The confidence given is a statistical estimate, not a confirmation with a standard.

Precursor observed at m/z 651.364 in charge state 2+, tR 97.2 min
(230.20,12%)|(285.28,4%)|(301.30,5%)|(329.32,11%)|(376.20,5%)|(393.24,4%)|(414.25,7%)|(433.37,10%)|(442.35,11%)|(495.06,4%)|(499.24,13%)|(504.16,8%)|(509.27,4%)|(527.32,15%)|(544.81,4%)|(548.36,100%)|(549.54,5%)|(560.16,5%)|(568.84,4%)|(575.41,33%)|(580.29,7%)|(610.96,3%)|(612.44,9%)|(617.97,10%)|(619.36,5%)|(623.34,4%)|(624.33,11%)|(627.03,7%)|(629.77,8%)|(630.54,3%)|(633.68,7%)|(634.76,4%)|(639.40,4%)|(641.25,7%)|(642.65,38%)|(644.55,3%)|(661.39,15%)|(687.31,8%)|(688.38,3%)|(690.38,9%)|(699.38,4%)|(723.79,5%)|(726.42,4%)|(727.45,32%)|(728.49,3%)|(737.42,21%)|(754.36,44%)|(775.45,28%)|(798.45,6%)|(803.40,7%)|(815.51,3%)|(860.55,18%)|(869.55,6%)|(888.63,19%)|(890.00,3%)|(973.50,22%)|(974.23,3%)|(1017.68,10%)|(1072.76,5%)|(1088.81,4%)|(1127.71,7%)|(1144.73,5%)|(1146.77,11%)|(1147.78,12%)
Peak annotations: 548.36 y4 | 661.39 y5 +I | 775.45 y6 +N | 888.63 y7 +L | 1017.68 y8 +E | 544.81 y9^2+ +A | 285.28 b4 | 414.25 b5 +E | 527.32 b6 +L | 641.25 b7 +N | 754.36 b8 +I | 1127.71 b11 +PLY | 433.37 y3-H2O | 623.34 b7-H2O | 624.33 b7-NH3 | 737.42 b8-NH3 | 726.42 a8 | 642.65 prec-H2O^2+ | 549.54 y4 M+1
Best candidate: AAAAELNIPLYR
Confidence: confident
PTMs: none; Calculated monoisotopic mass: 1300.7139 Da; Share of listed intensity explained: 50%; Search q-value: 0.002; Organism: Paratrimastix pyriformis; Neutral mass: 1300.713 Da

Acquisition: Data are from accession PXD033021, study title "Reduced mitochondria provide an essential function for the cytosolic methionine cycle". The sample was sourced from Paratrimastix pyriformis. The digest was prepared with trypsin. For these measurements the instrument was Orbitrap Fusion and fragmentation was done by CID. Fragment m/z values are accurate only to about 0.5.